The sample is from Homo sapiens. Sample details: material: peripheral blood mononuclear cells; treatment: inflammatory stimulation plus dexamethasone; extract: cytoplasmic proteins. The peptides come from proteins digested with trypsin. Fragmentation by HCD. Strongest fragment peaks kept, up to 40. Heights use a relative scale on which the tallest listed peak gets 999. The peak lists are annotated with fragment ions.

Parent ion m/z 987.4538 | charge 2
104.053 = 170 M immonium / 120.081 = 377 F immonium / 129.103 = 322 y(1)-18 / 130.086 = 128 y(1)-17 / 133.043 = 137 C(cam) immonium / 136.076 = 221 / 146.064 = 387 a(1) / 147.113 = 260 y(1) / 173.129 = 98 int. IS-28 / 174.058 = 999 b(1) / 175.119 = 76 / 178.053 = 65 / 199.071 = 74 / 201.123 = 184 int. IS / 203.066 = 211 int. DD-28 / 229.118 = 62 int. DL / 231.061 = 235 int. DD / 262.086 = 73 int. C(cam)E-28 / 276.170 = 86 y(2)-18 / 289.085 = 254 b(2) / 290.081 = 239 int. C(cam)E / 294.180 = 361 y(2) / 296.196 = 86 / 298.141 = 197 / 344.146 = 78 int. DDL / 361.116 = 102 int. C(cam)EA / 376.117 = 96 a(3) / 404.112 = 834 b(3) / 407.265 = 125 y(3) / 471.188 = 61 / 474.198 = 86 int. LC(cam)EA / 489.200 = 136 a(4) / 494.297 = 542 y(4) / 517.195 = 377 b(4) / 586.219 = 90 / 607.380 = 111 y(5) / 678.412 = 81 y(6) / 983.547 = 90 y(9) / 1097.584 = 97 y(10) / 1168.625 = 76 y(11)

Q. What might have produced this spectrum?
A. (ac)-MDDLC(cam)EANGTFAISLFK - almost certain, 99%